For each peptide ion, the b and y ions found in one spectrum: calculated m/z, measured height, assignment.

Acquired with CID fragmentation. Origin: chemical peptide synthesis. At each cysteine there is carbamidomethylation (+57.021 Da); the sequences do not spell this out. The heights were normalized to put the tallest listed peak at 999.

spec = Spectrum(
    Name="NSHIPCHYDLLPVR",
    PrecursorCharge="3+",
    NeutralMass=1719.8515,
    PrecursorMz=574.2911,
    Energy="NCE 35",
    mzs=[170.074, 175.119, 186.124, 202.082, 274.187, 275.143, 299.208, 339.141, 355.158, 371.240, 423.687, 438.253, 452.225, 484.324, 505.219, 549.278, 562.733, 586.798, 597.408, 619.275, 635.324, 675.817, 691.866, 709.309, 712.435, 724.343, 760.396, 773.877, 803.912, 846.368, 875.499, 1009.431, 1012.557, 1124.458, 1172.588, 1237.542, 1269.641, 1350.626, 1382.725],
    intensities=[1, 11, 1, 5, 5, 15, 2, 111, 5, 141, 65, 10, 137, 83, 127, 10, 357, 32, 141, 107, 999, 71, 368, 30, 252, 18, 111, 15, 9, 23, 153, 1, 36, 1, 4, 2, 21, 2, 1],
    ion=["b3 2+", "y1", "y3 2+", "b2", "y2", "b5 2+", "y5 2+", "b3", "b6 2+", "y3", "b7 2+", "y7 2+", "b4", "y4", "b8 2+", "b5", "b9 2+", "y9 2+", "y5", "b10 2+", "y10 2+", "b11 2+", "y11 2+", "b6", "y6", "b12 2+", "y12 2+", "b13 2+", "y13 2+", "b7", "y7", "b8", "y8", "b9", "y9", "b10", "y10", "b11", "y11"]
)

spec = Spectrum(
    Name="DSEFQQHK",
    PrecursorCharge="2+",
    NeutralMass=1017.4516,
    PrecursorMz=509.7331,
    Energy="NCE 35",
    mzs=[147.113, 203.066, 284.172, 332.109, 344.182, 408.704, 412.230, 436.680, 452.220, 479.177, 540.289, 607.236, 687.357, 735.294, 816.400, 872.353, 903.432],
    intensities=[32, 82, 101, 138, 137, 296, 122, 33, 999, 257, 179, 61, 566, 38, 148, 224, 4],
    ion=["y1", "b2", "y2", "b3", "y5 2+", "y6 2+", "y3", "b7 2+", "y7 2+", "b4", "y4", "b5", "y5", "b6", "y6", "b7", "y7"]
)

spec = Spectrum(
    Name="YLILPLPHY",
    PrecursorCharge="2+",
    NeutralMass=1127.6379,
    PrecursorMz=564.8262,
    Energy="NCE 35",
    mzs=[182.081, 277.155, 313.668, 319.140, 370.211, 390.239, 416.193, 426.753, 474.289, 503.323, 529.277, 600.376, 626.330, 713.460, 739.414, 810.512, 852.498, 947.571, 965.582],
    intensities=[3, 361, 16, 4, 4, 404, 53, 23, 10, 487, 17, 13, 999, 29, 384, 1, 473, 6, 6],
    ion=["y1", "b2", "y5 2+", "y2", "y6 2+", "b3", "y3", "y7 2+", "b8 2+", "b4", "y4", "b5", "y5", "b6", "y6", "b7", "y7", "b8", "y8"]
)

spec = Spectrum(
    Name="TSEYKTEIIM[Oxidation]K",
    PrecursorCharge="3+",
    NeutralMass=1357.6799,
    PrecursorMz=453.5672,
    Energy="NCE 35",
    mzs=[147.113, 189.087, 260.662, 294.148, 305.148, 318.130, 325.183, 355.671, 375.707, 407.232, 420.193, 439.754, 476.735, 481.193, 520.316, 521.286, 533.277, 585.807, 606.794, 609.288, 629.323, 649.359, 710.336, 750.407, 839.378, 878.502, 952.462],
    intensities=[2, 126, 6, 9, 6, 12, 3, 4, 146, 53, 56, 39, 8, 8, 69, 237, 1, 999, 7, 19, 286, 16, 5, 10, 11, 1, 4],
    ion=["y1", "b2", "y4 2+", "y2", "b5 2+", "b3", "y5 2+", "b6 2+", "y6 2+", "y3", "b7 2+", "y7 2+", "b8 2+", "b4", "y4", "y8 2+", "b9 2+", "y9 2+", "b10 2+", "b5", "y10 2+", "y5", "b6", "y6", "b7", "y7", "b8"]
)

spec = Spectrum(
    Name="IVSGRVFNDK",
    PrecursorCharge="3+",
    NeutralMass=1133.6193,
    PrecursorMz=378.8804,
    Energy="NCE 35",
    mzs=[131.574, 147.113, 213.160, 257.161, 262.129, 262.140, 300.192, 306.695, 311.663, 357.213, 380.229, 389.714, 418.225, 461.741, 494.764, 511.275, 513.314, 523.251, 612.383, 622.320, 759.451, 778.421, 835.442, 873.494, 922.474],
    intensities=[1, 13, 460, 2, 2, 2, 10, 2, 1, 7, 1, 1, 48, 999, 21, 919, 4, 39, 1, 2, 1, 1, 1, 1, 1],
    ion=["y2 2+", "y1", "b2", "b5 2+", "y4 2+", "y2", "b3", "b6 2+", "y5 2+", "b4", "b7 2+", "y6 2+", "y7 2+", "y8 2+", "b9 2+", "y9 2+", "b5", "y4", "b6", "y5", "b7", "y6", "y7", "b8", "y8"]
)

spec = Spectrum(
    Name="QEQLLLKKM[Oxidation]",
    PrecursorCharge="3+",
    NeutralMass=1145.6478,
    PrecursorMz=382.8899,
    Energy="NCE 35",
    mzs=[166.053, 211.625, 258.108, 268.167, 294.148, 324.709, 381.251, 386.167, 422.243, 427.261, 445.281, 491.308, 499.251, 509.802, 535.327, 612.335, 648.411, 725.419, 761.495, 853.514],
    intensities=[124, 44, 44, 254, 46, 999, 50, 3, 118, 91, 713, 125, 53, 80, 436, 5, 42, 3, 3, 1],
    ion=["y1", "y3 2+", "b2", "y4 2+", "y2", "y5 2+", "y6 2+", "b3", "y3", "b7 2+", "y7 2+", "b8 2+", "b4", "y8 2+", "y4", "b5", "y5", "b6", "y6", "b7"]
)

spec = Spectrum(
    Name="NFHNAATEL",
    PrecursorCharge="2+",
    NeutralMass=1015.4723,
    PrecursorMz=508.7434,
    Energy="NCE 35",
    mzs=[257.114, 261.145, 262.119, 328.151, 362.192, 378.675, 399.178, 433.229, 443.196, 451.722, 513.220, 584.258, 618.309, 655.295, 755.368, 756.342, 885.385, 902.437],
    intensities=[8, 129, 26, 11, 234, 51, 73, 63, 999, 33, 11, 106, 17, 450, 49, 535, 454, 3],
    ion=["b4 2+", "y2", "b2", "b6 2+", "y3", "b7 2+", "b3", "y4", "b8 2+", "y8 2+", "b4", "b5", "y6", "b6", "y7", "b7", "b8", "y8"]
)

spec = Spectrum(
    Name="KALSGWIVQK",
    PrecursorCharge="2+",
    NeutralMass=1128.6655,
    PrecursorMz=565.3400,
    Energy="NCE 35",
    mzs=[200.139, 229.142, 275.171, 313.223, 322.182, 337.205, 374.240, 378.724, 400.255, 409.232, 428.258, 457.277, 465.774, 487.324, 492.287, 501.293, 643.356, 673.403, 730.425, 756.440, 817.457, 855.509, 930.541, 983.567, 1001.578],
    intensities=[94, 14, 163, 83, 11, 22, 267, 21, 166, 26, 72, 82, 48, 224, 73, 105, 163, 127, 589, 451, 582, 664, 761, 575, 999],
    ion=["b2", "b5 2+", "y2", "b3", "b6 2+", "y5 2+", "y3", "b7 2+", "b4", "y7 2+", "b8 2+", "b5", "y8 2+", "y4", "b9 2+", "y9 2+", "b6", "y5", "y6", "b7", "y7", "b8", "y8", "b9", "y9"]
)

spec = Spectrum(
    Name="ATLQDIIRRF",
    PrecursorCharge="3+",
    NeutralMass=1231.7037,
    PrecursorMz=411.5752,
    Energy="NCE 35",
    mzs=[166.086, 173.092, 239.648, 286.176, 296.190, 322.187, 352.732, 410.245, 456.269, 474.275, 478.288, 529.262, 530.817, 534.320, 581.341, 591.373, 642.346, 704.457, 819.484, 947.542],
    intensities=[1, 60, 3, 1, 3, 1, 65, 2, 1, 112, 1, 3, 999, 2, 72, 1, 1, 1, 1, 1],
    ion=["y1", "b2", "y3 2+", "b3", "y4 2+", "y2", "y5 2+", "y6 2+", "b8 2+", "y7 2+", "y3", "b5", "y8 2+", "b9 2+", "y9 2+", "y4", "b6", "y5", "y6", "y7"]
)

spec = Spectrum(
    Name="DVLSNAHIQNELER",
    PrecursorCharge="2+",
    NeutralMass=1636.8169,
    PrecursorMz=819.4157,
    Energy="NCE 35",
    mzs=[304.162, 328.187, 369.182, 415.219, 417.246, 451.241, 519.770, 529.262, 546.288, 555.289, 600.299, 611.297, 612.310, 655.826, 660.331, 712.368, 732.360, 737.358, 761.902, 788.390, 850.442, 901.474, 978.500, 1038.533, 1092.543, 1109.570, 1221.586, 1223.613, 1310.645, 1334.670, 1423.729, 1463.713, 1522.797],
    intensities=[38, 50, 10, 34, 130, 6, 188, 13, 107, 100, 223, 10, 144, 828, 348, 972, 15, 523, 705, 988, 431, 824, 192, 999, 100, 424, 153, 245, 245, 59, 33, 143, 1],
    ion=["y2", "b3", "b7 2+", "b4", "y3", "y7 2+", "y8 2+", "b5", "y4", "y9 2+", "b6", "b11 2+", "y10 2+", "y11 2+", "y5", "y12 2+", "b13 2+", "b7", "y13 2+", "y6", "b8", "y7", "b9", "y8", "b10", "y9", "b11", "y10", "y11", "b12", "y12", "b13", "y13"]
)

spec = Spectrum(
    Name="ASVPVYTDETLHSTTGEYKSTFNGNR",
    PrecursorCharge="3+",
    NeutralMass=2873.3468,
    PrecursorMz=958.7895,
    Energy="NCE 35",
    mzs=[289.162, 304.151, 346.183, 355.198, 398.191, 454.266, 460.226, 462.238, 543.770, 607.295, 608.291, 617.329, 636.802, 657.322, 687.326, 708.342, 718.377, 737.850, 751.362, 781.366, 795.374, 801.886, 830.397, 833.404, 849.895, 894.918, 906.437, 923.469, 962.447, 1021.482, 1040.497, 1063.494, 1078.996, 1084.013, 1086.533, 1129.520, 1134.537, 1176.578, 1215.575, 1265.093, 1272.597, 1293.603, 1313.637, 1350.625, 1358.646, 1373.644, 1400.669, 1402.162, 1474.692, 1501.717, 1561.724, 1602.765, 1659.786, 1698.783, 1788.829, 1912.915],
    intensities=[2, 4, 14, 21, 5, 21, 19, 22, 128, 29, 8, 25, 36, 29, 54, 72, 30, 49, 15, 182, 197, 100, 105, 34, 146, 202, 999, 214, 1, 287, 51, 35, 136, 31, 55, 714, 19, 52, 26, 41, 26, 16, 34, 28, 38, 19, 11, 14, 18, 7, 21, 6, 12, 5, 14, 3],
    ion=["y2", "y5 2+", "y3", "b4", "y7 2+", "b5", "y4", "y8 2+", "y9 2+", "y5", "y10 2+", "b6", "y11 2+", "b12 2+", "y12 2+", "y6", "b7", "y13 2+", "b14 2+", "y14 2+", "y7", "b15 2+", "b16 2+", "b8", "y15 2+", "b17 2+", "y16 2+", "y8", "b9", "y18 2+", "b19 2+", "b10", "y19 2+", "b20 2+", "y9", "y20 2+", "b21 2+", "b11", "y10", "b23 2+", "y11", "b24 2+", "b12", "b25 2+", "y24 2+", "y12", "b13", "y25 2+", "y13", "b14", "y14", "b15", "b16", "y15", "b17", "y17"]
)

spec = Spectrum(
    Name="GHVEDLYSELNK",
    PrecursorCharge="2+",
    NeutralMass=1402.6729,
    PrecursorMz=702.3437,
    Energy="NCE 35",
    mzs=[195.088, 261.156, 294.156, 326.158, 374.240, 377.193, 423.199, 433.735, 451.206, 491.248, 503.282, 538.226, 572.269, 590.314, 605.304, 629.291, 651.310, 673.833, 753.378, 814.373, 866.462, 901.405, 981.489, 1030.448, 1110.531, 1143.532, 1209.600, 1257.575],
    intensities=[2, 220, 963, 7, 290, 13, 432, 18, 26, 19, 382, 885, 173, 999, 46, 74, 625, 130, 755, 549, 521, 141, 544, 167, 876, 131, 579, 33],
    ion=["b2", "y2", "b3", "b6 2+", "y3", "y6 2+", "b4", "y7 2+", "b8 2+", "y8 2+", "y4", "b5", "b10 2+", "y5", "y10 2+", "b11 2+", "b6", "y11 2+", "y6", "b7", "y7", "b8", "y8", "b9", "y9", "b10", "y10", "b11"]
)